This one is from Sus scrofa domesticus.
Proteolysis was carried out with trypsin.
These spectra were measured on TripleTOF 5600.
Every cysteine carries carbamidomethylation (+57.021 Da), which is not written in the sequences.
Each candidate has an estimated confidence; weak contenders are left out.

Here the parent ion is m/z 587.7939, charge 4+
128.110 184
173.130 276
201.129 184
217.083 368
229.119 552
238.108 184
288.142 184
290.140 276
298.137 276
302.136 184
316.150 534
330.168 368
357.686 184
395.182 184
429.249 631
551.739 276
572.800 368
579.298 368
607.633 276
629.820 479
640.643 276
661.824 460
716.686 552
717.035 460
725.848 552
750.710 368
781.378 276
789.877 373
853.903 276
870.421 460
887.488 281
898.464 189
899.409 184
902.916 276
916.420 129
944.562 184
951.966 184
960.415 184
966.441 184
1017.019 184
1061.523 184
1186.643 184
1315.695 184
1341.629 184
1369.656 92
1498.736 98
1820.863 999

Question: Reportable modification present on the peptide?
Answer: Yep: oxidation on M15.

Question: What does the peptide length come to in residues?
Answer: It has 19 residues.

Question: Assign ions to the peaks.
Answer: 290.140 y2, 661.824 y10++, 725.848 y11++, 789.877 y12++, 853.903 y13++, 1820.863 y14, 607.633 y14+++, 640.643 y15+++, 1017.019 y16++, 716.686 y17+++, 316.150 b3, 898.464 b8, 1498.736 b13, 629.820 y10-CH4SO++, 781.378 y12-NH3++, 951.966 y15-NH3++, 298.137 b3-H2O, 173.130 a2, 217.083 internal TD, 229.119 internal DL, 330.168 internal TDL

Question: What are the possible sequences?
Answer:
1) VTDLVNQQQTLEEKM[Oxidation]REDR, 99%